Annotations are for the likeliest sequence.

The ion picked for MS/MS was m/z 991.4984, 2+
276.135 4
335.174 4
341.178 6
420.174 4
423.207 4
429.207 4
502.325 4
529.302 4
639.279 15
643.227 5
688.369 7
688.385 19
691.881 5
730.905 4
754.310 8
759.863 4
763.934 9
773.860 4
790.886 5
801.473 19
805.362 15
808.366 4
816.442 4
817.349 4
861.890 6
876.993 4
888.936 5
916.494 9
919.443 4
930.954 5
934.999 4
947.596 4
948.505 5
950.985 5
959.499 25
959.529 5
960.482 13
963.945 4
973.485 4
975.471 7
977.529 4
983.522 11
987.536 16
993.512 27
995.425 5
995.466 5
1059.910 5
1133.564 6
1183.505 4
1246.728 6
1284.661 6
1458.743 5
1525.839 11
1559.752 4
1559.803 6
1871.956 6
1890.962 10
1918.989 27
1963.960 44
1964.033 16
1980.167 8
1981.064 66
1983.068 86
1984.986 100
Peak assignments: 959.499 [prec-CH4SO++], 688.385 [y6], 801.473 [y7], 987.536 [y9], 805.362 [b14++], 639.279 [b5], 916.494 [y8], 754.310 [b6], 861.890 [b15++], 1559.803 [y14], 995.466 [b8], 1458.743 [y13], 423.207 [b3], 502.325 [y4], 276.135 [b2]
Match: M[Oxidation]KFTDDQIADIGEEIIK, very high, 99%
Elemental formula: C86H140N20O31S; Matched intensity: 21%; Protein: SUF system Fe-S cluster assembly protein (D1632_02565, A0A3M7LFK1)

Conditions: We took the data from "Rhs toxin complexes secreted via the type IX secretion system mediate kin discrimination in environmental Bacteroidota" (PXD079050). Derived from Chryseobacterium nematophagum. Conditions of this sample: material: culture supernatant (secreted proteins); time: overnight culture; extract: TCA precipitation. Digestion: trypsin. Note that the instrument was timsTOF HT.